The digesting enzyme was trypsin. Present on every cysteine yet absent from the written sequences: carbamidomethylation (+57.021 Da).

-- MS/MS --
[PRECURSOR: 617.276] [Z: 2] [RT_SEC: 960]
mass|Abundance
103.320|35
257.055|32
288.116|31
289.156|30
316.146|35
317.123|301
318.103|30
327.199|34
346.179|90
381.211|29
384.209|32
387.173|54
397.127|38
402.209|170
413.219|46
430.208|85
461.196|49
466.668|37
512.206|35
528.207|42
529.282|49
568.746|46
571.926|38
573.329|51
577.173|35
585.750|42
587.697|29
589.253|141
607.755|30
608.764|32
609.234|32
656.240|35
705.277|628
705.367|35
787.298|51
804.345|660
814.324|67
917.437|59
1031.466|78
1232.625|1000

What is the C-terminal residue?
Arginine (R)

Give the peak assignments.
289.16,y_2 +NR
346.18,y_3 +G
705.28,y_6 +DED
804.35,y_7 +V
917.44,y_8 +I
1031.47,y_9 +N
317.12,b_3 +AMN
430.21,b_4 +I
529.28,b_5 +V
608.76,precursor-NH3^2
327.20,NIV internal

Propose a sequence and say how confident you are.
AMNIVDEDGNR
Confidence in the match: near certain
Not ruled out: -

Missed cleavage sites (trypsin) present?
Missed cleavages: none.

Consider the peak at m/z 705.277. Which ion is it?
m/z 705.277 is due to y_6, that is, the last 6 residues (DEDGNR), charge 1+.

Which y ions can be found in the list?
y2, y3, y6, y7, y8 and y9.

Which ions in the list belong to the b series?
b3, b4 and b5.